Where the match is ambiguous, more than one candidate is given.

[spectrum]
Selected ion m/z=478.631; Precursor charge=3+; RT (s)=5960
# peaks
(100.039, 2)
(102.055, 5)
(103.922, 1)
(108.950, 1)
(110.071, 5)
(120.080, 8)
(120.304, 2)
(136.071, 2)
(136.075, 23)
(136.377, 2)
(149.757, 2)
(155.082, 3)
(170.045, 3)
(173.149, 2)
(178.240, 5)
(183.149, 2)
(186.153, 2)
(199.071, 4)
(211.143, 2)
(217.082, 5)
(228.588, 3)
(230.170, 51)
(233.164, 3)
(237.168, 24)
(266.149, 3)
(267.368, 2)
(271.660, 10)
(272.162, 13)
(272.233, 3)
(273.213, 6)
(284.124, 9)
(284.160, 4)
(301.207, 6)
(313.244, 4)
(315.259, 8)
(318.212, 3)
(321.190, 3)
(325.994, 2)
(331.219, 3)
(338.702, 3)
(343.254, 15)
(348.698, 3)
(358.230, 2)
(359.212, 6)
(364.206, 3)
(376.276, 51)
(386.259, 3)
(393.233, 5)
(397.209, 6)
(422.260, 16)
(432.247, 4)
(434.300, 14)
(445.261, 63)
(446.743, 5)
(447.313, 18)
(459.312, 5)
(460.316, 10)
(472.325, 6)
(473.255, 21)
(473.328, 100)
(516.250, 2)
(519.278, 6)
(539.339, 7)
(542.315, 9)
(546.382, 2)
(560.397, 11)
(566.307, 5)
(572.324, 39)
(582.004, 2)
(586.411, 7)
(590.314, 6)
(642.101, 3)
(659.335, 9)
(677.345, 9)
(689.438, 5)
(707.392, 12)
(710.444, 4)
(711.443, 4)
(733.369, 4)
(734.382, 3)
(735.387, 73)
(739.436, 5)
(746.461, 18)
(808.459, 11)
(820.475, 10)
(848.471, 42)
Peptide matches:
1. (tmt)-QDVYLLPK(tmt) | 0.99
Modifications: a TMT 6/10/11-plex tag on the N-terminus and a TMT 6/10/11-plex tag on K8 | Chemical formula: C62[13C]8H114N12[15N]2O17 | Monoisotopic mass: 1432.8695 Da | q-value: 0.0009 | Order not shown by the fragments: none
Ions assigned:
376.276	y1 +K(tmt)
473.328	y2 +P
237.168	y2^2
586.411	y3 +L
358.230	b1 +(tmt)-Q
473.255	b2 +D
572.324	b3 +V
735.387	b4 +Y
848.471	b5 +L
445.261	a2
707.392	a4
820.475	a5
183.149	int(LP-CO)
211.143	int(LP)
136.075	imm Y
230.170	tag ion

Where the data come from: Sample source (organism): Felis catus. Sample conditions: material: kidney medulla. Protease for the digest: trypsin. The peptides were measured on Orbitrap Fusion Lumos.